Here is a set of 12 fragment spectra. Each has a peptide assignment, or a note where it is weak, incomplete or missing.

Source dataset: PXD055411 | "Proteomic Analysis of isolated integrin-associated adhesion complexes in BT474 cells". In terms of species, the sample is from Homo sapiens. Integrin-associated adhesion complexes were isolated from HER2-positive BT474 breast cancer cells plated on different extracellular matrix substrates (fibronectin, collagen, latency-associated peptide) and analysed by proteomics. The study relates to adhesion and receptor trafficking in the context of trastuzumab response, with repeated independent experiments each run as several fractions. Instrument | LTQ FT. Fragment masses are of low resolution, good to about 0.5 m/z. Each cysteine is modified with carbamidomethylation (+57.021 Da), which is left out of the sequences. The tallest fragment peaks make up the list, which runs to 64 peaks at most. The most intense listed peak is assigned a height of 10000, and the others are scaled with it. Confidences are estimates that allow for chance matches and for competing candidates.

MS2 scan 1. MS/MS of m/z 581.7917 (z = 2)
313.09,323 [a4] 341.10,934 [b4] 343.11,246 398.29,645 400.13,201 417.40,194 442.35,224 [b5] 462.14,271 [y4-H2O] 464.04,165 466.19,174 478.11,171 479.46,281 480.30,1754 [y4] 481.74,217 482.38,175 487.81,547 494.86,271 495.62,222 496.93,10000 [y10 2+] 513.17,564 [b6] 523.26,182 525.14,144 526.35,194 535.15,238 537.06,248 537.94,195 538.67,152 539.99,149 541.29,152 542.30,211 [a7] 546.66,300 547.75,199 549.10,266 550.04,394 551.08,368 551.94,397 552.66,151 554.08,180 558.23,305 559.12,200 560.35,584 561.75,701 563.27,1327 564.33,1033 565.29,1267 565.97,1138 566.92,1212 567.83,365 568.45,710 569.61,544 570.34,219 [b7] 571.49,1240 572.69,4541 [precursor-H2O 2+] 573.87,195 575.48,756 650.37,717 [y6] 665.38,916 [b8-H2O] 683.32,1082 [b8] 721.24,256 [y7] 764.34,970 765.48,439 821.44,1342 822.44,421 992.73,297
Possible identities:
1. GLP(+15.99)GTAGLP(+15.99)GM(+15.99)K(+15.99) | 99%
Calculated monoisotopic mass: 1161.5700 Da; Taxon: Homo sapiens; Measured neutral mass: 1161.569 Da

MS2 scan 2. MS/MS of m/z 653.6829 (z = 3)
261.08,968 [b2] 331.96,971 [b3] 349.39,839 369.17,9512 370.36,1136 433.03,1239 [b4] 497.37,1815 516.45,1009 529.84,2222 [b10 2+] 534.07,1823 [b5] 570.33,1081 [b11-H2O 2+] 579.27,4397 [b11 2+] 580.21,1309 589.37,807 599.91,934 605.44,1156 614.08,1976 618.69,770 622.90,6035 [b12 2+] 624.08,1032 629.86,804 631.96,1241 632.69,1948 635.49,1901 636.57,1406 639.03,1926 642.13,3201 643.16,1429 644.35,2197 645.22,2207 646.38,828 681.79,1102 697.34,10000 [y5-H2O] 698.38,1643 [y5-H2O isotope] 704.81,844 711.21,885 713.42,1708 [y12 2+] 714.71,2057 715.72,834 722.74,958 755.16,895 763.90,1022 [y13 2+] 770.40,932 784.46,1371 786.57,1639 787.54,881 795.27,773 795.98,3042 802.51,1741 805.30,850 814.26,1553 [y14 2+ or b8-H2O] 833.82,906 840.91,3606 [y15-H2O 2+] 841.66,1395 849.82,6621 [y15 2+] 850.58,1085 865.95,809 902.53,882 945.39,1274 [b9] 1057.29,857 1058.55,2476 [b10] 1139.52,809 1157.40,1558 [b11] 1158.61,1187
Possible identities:
1. FLATTPNSLLVSWQP(+15.99)P(+15.99)R | 98%
Calculated monoisotopic mass: 1958.0262 Da; Taxon: Homo sapiens; Measured neutral mass: 1958.027 Da

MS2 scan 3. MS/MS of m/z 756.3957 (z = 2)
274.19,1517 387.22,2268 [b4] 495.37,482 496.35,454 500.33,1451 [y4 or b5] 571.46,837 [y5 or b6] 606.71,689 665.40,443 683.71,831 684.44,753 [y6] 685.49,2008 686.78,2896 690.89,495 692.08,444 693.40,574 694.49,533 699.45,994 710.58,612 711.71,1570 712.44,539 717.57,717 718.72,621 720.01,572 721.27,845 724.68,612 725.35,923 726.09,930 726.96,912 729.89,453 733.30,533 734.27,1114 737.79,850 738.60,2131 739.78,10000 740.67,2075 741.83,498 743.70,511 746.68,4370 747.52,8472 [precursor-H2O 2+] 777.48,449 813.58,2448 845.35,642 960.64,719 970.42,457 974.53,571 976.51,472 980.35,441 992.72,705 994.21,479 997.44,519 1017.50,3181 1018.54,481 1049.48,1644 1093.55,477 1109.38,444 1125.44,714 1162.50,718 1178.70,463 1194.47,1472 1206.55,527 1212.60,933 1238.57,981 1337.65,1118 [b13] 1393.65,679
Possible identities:
1. ISGEIATRP(+15.99)APP(+15.99)DR | 50%
2. ISGEIATRP(+15.99)AP(+15.99)PDR | 30%
3. ISGEIATRPAP(+15.99)P(+15.99)DR | 15%
Taxon: Homo sapiens; Measured neutral mass: 1510.777 Da

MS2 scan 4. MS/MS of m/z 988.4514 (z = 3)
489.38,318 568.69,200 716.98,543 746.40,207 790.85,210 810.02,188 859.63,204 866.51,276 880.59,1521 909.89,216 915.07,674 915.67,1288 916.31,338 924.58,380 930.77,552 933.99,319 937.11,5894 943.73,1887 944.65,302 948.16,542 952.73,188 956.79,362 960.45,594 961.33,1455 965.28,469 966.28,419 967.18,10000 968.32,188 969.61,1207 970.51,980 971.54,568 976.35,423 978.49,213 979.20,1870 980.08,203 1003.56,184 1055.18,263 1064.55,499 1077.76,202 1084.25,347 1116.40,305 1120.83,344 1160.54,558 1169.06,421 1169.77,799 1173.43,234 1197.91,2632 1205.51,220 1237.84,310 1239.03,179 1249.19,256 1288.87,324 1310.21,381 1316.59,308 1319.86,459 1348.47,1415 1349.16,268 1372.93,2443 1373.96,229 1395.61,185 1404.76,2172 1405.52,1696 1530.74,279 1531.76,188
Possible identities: none found
Measured neutral mass: 2962.332 Da

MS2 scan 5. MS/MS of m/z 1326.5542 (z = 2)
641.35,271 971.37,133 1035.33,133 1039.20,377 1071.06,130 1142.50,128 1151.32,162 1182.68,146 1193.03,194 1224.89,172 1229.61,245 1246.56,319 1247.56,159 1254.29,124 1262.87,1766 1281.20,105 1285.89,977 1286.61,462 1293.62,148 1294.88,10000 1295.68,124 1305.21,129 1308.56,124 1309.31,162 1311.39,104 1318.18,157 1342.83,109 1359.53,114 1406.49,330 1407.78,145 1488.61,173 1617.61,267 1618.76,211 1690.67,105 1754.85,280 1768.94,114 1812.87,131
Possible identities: no confident match
Measured neutral mass: 2651.094 Da

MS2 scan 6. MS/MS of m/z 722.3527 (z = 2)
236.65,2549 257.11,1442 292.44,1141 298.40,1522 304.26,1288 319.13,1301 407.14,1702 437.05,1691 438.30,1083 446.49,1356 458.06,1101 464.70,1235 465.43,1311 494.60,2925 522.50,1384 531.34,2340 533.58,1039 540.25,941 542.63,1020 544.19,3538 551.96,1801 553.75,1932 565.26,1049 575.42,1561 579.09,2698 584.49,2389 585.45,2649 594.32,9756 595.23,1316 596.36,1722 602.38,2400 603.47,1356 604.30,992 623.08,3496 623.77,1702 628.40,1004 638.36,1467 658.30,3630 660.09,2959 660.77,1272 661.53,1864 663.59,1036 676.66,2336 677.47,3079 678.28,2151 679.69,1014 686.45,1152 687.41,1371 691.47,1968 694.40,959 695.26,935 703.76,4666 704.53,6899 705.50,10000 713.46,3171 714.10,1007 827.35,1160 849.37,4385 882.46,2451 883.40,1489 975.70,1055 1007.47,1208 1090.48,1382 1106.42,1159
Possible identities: no reliable match
Measured neutral mass: 1442.691 Da

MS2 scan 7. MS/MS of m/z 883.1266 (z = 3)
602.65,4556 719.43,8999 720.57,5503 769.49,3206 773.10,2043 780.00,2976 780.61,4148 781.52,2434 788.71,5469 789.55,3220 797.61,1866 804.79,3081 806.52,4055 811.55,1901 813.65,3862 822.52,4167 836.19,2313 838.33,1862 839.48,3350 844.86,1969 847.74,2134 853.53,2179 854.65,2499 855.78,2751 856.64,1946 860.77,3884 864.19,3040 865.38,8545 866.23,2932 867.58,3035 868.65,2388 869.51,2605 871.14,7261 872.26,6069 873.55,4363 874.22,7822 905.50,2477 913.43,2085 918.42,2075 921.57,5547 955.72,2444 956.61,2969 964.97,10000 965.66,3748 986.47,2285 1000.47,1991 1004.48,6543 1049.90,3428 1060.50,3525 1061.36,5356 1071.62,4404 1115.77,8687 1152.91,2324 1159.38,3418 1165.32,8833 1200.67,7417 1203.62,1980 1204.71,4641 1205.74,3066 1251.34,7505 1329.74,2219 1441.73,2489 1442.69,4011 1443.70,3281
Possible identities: no confident match
Measured neutral mass: 2646.358 Da

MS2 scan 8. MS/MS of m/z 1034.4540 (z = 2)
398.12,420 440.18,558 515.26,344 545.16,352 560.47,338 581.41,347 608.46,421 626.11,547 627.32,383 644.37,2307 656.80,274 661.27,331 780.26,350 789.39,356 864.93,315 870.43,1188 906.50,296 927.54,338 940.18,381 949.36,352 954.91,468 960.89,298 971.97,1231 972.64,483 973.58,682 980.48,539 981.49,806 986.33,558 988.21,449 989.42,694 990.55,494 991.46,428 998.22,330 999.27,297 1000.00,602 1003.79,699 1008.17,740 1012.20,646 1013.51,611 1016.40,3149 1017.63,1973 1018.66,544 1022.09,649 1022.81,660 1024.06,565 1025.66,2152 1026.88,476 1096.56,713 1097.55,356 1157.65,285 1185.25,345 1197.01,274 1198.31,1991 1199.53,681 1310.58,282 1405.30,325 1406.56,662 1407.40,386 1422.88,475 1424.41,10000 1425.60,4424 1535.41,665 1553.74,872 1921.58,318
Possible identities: unknown
Measured neutral mass: 2066.893 Da

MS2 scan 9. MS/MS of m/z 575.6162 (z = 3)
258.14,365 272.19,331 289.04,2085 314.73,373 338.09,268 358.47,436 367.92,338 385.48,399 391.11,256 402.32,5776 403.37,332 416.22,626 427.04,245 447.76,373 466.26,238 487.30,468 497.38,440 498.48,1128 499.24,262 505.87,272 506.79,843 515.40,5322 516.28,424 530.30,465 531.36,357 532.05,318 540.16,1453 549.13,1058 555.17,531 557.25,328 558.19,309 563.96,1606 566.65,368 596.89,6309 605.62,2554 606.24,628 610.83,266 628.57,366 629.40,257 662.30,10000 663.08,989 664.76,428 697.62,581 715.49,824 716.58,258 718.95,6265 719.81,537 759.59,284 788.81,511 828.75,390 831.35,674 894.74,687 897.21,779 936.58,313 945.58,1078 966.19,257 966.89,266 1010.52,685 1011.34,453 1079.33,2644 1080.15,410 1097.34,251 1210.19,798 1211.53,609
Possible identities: no reliable match
Measured neutral mass: 1723.827 Da

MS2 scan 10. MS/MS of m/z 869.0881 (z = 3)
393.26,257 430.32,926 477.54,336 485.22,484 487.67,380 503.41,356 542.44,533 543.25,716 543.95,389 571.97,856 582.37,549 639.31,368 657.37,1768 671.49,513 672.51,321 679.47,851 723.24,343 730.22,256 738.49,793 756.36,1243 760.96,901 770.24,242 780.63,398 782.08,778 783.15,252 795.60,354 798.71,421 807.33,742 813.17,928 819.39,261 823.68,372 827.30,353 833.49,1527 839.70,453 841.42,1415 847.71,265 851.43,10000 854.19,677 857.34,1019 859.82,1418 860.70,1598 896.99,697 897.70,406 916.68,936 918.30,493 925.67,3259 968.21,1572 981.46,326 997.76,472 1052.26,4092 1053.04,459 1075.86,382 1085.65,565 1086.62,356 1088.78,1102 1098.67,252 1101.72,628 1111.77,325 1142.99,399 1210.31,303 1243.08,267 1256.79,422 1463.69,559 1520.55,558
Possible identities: no reliable match
Measured neutral mass: 2604.242 Da

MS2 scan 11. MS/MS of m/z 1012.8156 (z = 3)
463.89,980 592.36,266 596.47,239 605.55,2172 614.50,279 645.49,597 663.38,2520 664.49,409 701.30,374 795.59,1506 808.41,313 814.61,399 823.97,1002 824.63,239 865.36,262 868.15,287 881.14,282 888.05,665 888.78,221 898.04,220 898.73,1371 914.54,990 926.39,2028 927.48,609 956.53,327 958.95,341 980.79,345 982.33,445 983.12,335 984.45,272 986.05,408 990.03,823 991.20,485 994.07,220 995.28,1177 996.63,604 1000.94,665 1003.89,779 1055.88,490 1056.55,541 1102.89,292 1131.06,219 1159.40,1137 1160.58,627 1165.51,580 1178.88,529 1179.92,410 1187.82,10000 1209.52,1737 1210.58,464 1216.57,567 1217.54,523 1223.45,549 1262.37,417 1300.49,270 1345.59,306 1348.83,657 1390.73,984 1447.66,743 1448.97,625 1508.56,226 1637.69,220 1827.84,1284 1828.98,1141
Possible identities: unidentified
Measured neutral mass: 3035.425 Da

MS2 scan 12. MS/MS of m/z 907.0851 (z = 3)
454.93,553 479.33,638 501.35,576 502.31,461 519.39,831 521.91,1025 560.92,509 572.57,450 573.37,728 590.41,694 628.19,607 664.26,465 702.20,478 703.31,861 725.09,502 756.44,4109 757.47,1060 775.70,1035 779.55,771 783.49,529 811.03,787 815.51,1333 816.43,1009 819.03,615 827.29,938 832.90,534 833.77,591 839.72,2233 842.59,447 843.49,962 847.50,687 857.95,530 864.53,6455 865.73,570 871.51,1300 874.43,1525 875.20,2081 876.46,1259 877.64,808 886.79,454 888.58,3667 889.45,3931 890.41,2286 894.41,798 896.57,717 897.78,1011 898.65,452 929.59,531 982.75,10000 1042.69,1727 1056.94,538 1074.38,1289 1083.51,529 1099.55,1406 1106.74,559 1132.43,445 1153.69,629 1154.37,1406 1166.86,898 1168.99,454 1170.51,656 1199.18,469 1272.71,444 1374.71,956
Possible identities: unknown
Measured neutral mass: 2718.233 Da